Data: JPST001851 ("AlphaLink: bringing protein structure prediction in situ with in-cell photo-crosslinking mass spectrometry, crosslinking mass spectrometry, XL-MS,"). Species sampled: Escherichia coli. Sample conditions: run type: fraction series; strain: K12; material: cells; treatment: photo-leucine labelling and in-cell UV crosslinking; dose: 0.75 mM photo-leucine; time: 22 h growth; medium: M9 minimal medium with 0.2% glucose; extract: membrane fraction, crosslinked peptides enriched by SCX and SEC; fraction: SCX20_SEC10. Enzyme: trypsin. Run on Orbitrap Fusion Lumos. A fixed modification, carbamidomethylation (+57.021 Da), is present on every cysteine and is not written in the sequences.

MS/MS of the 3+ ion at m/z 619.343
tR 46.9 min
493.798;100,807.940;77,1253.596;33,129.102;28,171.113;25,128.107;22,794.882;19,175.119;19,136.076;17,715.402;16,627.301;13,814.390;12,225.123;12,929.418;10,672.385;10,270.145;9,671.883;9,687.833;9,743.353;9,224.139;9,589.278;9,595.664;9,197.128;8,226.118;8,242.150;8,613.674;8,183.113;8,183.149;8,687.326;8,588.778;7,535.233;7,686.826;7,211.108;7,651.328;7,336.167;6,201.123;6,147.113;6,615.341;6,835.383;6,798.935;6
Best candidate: (ac)-AKGQSLQDPFLNALRR, 0.75; AK(ac)GQSLQDPFLNALRR, 0.15
Organism: Escherichia coli
Measured neutral mass: 1855.007 Da
Peaks accounted for under the best match:
- 175.119: y1
- 183.113: int(SL-18)
- 201.123: int(SL)
- 224.139: b2-18
- 225.123: b2-17
- 242.150: b2
- 493.798: y8^2+
- 613.674: precursor-17^3+
- 615.341: y10^2+
- 671.883: y11^2+
- 672.385: y11^2+ isotope
- 715.402: y12^2+
- 798.935: y14-18^2+
- 807.940: y14^2+